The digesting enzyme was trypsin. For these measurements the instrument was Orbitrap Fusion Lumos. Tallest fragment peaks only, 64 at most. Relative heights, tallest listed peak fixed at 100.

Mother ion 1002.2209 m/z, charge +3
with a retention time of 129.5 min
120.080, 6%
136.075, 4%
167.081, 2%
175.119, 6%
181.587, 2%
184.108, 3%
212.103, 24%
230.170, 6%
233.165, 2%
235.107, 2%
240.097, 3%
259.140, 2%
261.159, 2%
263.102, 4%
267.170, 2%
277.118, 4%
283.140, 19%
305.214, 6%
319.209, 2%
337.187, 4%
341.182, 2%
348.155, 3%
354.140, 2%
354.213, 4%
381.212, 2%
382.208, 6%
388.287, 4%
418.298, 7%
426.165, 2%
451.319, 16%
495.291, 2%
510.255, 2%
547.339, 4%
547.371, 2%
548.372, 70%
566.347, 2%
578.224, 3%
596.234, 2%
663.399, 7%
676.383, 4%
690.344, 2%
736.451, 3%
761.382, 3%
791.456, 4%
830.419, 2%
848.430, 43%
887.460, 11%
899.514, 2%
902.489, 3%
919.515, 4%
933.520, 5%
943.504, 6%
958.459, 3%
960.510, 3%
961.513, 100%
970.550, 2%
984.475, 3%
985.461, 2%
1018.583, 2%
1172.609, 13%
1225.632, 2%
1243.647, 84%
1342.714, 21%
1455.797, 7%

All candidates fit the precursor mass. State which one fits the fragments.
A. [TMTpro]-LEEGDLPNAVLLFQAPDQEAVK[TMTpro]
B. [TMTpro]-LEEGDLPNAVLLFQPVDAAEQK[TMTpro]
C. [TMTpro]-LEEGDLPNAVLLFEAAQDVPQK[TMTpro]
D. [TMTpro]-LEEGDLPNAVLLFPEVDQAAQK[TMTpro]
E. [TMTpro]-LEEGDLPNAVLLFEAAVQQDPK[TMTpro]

Answer: E

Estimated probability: 0.99
Fragment assignments:
* 451.32 = y1 +K[TMTpro]
* 548.37 = y2 +P
* 663.40 = y3 +D
* 791.46 = y4 +Q
* 919.52 = y5 +Q
* 1018.58 = y6 +V
* 418.30 = b1 +[TMTpro]-L
* 547.34 = b2 +E
* 676.38 = b3 +E
* 848.43 = b5 +GD
* 961.51 = b6 +L
* 1172.61 = b8 +PN
* 1243.65 = b9 +A
* 1342.71 = b10 +V
* 1455.80 = b11 +L
* 902.49 = y5-NH3
* 830.42 = b5-H2O
* 943.50 = b6-H2O
* 1225.63 = b9-H2O
* 933.52 = a6
* 184.11 = int PN-CO
* 212.10 = int PN
* 233.17 = int LF-CO
* 261.16 = int LF
* 277.12 = int FE
* 283.14 = int PNA
* 348.16 = int FEA
* 382.21 = int PNAV
* 495.29 = int PNAVL
* 120.08 = imm(F)
* 305.21 = intact tag